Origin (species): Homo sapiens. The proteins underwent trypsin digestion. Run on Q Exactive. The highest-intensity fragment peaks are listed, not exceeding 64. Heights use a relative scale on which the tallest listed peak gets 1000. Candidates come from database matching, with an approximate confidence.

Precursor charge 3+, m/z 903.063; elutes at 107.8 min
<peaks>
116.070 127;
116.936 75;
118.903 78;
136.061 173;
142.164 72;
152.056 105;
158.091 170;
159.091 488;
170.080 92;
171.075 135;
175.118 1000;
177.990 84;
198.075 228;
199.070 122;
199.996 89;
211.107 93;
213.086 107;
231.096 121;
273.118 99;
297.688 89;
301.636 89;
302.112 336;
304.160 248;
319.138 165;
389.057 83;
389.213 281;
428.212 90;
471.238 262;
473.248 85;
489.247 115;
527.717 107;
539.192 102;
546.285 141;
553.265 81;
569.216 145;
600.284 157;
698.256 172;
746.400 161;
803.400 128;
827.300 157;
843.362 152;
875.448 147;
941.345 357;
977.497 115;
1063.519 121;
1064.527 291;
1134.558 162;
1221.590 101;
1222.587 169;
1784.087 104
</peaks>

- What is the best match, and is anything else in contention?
  [+229.1629]-GS[+79.9663]DEENLDSETSASTESLLEER
Certainty: 0.99

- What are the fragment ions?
  y1 at 175.118; y2 at 304.160; y4 at 546.285; y6 at 746.400; y7 at 875.448; y9 at 1063.519; y10 at 1134.558; y11 at 1221.590; b3 at 569.216; b4 at 698.256; b5 at 827.300; b6 at 941.345; y1-NH3 at 158.091; b3-H3PO4 at 471.238; b4-H3PO4 at 600.284; b6-H3PO4 at 843.362; internal ET-H2O at 213.086; internal ET at 231.096

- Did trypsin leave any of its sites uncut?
  Zero missed sites.

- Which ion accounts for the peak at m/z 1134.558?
  m/z 1134.558 is y10: the last 10 residues (ASTESLLEER), charge 1+.

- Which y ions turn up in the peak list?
  y1, y2, y4, y6, y7, y9, y10 and y11.

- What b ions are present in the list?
  b3, b4, b5 and b6.